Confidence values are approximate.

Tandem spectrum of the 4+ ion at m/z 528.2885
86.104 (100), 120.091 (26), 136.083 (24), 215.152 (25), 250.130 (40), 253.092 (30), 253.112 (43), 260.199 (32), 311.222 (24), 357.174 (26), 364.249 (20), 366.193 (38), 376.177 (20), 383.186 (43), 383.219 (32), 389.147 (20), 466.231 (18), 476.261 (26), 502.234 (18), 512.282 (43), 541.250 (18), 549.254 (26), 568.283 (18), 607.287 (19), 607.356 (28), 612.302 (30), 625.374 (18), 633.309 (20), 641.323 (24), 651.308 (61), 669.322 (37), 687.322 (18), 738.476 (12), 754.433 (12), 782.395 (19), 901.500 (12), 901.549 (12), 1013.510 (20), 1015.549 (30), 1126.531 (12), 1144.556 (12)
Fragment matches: y2 +KI at 260.20; y4 +HD at 512.28; y5 +L at 625.37; y6 +L at 738.48; y7 +Y at 901.50; y8 +N at 1015.55; y9 +E at 1144.56; b6 at 541.25; b7 +A at 612.30; b8 +G at 669.32; b9 +I at 782.40; y5-H2O at 607.36; b5-H2O at 466.23; b8-H2O at 651.31; a8 at 641.32; internal LEN at 357.17; internal PGLD at 383.19
Candidate peptides:
* TPGLDGAGIALENYLLHDKI	98%
Formula: C95H152N24O30; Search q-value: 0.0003; Protein's organism: Helicobacter pylori; Neutral mass: 2109.125 Da; Order not shown by the fragments: T1-G6, A10-L11, H17-D18, K19-I20

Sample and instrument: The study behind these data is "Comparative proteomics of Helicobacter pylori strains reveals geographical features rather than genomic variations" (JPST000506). The sample: organism: Helicobacter pylori. Enzyme: trypsin.